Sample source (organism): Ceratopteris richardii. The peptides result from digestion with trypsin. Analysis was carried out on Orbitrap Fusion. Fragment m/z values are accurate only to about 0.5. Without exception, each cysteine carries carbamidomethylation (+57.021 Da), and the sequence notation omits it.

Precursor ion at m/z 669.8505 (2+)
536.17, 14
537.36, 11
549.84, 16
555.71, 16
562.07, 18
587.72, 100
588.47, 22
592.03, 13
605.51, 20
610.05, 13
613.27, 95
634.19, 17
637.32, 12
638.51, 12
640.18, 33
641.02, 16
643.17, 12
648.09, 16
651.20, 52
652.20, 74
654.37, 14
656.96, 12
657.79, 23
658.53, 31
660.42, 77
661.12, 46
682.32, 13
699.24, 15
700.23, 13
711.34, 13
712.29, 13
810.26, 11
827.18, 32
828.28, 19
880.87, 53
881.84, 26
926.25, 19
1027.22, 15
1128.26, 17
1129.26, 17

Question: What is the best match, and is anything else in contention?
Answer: LPTTVQYPYEK
Certainty: almost certain

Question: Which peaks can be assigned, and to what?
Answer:
ion	m/z
y4	536.17
y10++	613.27
b6	640.18
b6 isotope	641.02
prec-H2O++	660.42
y5	699.24
y6	827.18
y6 isotope	828.28
y7	926.25
y8	1027.22
y9	1128.26

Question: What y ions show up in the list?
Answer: y4, y5, y6, y7, y8, y9 and y10.

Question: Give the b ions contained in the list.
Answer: b6.

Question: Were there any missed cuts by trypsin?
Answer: Missed sites: 0.